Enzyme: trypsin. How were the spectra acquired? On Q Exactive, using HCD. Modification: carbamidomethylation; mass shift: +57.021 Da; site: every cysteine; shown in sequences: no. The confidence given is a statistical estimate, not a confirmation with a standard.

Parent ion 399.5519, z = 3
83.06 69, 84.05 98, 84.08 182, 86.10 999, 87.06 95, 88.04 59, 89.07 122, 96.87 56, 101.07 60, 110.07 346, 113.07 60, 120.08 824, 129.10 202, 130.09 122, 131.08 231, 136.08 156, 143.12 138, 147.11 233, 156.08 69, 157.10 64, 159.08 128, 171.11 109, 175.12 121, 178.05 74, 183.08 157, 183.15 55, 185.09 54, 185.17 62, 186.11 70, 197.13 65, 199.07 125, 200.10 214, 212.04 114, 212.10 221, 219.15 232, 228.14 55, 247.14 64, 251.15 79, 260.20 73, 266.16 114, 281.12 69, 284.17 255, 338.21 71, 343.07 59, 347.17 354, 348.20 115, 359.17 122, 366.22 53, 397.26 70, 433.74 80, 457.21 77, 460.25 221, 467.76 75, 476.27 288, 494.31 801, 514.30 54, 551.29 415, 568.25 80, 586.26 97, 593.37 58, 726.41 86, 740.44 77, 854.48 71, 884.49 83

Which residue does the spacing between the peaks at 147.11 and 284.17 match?
Gap of 137.06 observed, consistent with residue mass 137.06 for histidine (H).

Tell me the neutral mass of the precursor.
The expression (m/z − 1.00728) × 3 evaluates to 1195.634 Da.

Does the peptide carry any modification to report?
No reportable modification.

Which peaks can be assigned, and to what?
147.11 (y1); 284.17 (y2); 397.26 (y3); 494.31 (y4); 593.37 (y5); 740.44 (y6); 854.48 (y7); 476.27 (y8++); 159.08 (b2); 457.21 (b5); 129.10 (y1-H2O); 130.09 (y1-NH3); 266.16 (y2-H2O); 467.76 (y8-NH3++); 586.26 (b6-H2O); 131.08 (a2); 157.10 (int(SP-CO)); 185.09 (int(SP)); 197.13 (int(VP)); 212.10 (int(PN)); 219.15 (int(FV-CO)); 247.14 (int(FV)); 251.15 (int(LH)); 348.20 (int(PLH)); 359.17 (int(PNF)); 84.08 (imm(K-NH3)); 86.10 (imm(L/I)); 87.06 (imm(N)); 110.07 (imm(H)); 120.08 (imm(F))

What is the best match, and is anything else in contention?
ASSPNFVPLHK
Match confidence: very high
Other contenders: none close

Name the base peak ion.
The peak at m/z 86.10 comes from imm(L/I), that is, the immonium ion of leucine or isoleucine.

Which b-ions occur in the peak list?
b2 and b5.